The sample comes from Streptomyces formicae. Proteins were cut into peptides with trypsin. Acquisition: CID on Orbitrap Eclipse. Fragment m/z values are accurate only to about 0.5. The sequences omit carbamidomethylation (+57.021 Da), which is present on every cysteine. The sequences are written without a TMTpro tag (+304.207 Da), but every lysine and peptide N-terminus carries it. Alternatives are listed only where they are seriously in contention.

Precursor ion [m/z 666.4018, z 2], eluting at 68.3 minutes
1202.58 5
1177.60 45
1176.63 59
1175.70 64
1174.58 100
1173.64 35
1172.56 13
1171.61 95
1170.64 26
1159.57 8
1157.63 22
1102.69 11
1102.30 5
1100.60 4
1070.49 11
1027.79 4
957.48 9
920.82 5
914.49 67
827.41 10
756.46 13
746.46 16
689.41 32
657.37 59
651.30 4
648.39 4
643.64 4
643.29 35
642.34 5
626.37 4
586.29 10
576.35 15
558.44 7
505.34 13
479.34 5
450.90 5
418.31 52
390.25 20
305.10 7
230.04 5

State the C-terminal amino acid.
Arginine (R)

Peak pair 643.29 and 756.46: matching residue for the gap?
With a residue mass of 113.08, leucine or isoleucine (L/I) matches the gap of 113.17.

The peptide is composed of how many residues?
A total of 11 residues.

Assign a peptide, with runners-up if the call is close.
LSALGPGGLSR
Estimated confidence: secure, 99%

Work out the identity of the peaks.
a1 at 390.25; b1 at 418.31; b2 at 505.34; b3-H2O at 558.44; b3 at 576.35; y6 at 586.29; y7-NH3 at 626.37; y7 at 643.29; precursor-H2O²⁺ at 657.37; b4 at 689.41; b5 at 746.46; y8 at 756.46; y9 at 827.41; y10 at 914.49; b8 at 957.48; b9 at 1070.49; b10 at 1157.63